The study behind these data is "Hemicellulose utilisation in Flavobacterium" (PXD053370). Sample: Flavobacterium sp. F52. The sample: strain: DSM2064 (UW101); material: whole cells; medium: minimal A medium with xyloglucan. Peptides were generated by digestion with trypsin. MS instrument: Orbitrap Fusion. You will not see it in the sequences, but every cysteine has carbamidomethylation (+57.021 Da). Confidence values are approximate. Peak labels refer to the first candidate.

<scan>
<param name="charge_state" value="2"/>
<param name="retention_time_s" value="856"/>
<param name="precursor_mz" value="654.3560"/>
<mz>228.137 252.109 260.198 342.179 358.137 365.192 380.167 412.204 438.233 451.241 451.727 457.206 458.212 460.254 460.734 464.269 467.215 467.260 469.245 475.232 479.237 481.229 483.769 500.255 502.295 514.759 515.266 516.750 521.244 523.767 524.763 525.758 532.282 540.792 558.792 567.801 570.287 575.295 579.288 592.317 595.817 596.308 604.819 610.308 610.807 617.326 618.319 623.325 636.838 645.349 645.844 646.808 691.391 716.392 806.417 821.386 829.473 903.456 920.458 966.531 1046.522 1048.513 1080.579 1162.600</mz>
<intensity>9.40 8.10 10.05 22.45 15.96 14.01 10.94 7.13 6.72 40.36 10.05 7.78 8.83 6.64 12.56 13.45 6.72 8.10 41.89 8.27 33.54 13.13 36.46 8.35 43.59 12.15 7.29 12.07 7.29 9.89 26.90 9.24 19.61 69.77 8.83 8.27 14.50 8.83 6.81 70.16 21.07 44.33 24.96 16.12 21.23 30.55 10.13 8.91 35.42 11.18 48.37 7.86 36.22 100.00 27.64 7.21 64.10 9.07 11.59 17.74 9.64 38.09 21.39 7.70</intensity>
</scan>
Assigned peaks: y2 +IK (260.198); y4 +NQ (502.295); y5 +D (617.326); y6 +V (716.392); y7 +I (829.473); y8 +H (966.531); y8 2+ (483.769); y9 +N (1080.579); y9 2+ (540.792); y10 2+ +Q (604.819); b2 +VQ (228.137); b3 +N (342.179); b4 +H (479.237); b5 +I (592.317); b6 +V (691.391); b7 +D (806.417); b8 +N (920.458); b8 2+ (460.734); b9 +Q (1048.513); b9 2+ (524.763); y9-NH3 2+ (532.282); y10-H2O 2+ (595.817); y10-NH3 2+ (596.308); b5-NH3 (575.295); b8-H2O 2+ (451.727); a4 (451.241); precursor-H2O 2+ (645.349); precursor-NH3 2+ (645.844); internal-NH (252.109); internal-DNQ (358.137); internal-NHI (365.192); internal-QNH (380.167); internal-VDNQ (457.206)
Sequences that fit:
#1 VQNHIVDNQIK	0.99
Modified residues: none; Calculated mass: 1306.6993 Da; Precursor error: -1.5 ppm; Explained intensity: 73%; Bond coverage: 9 of 10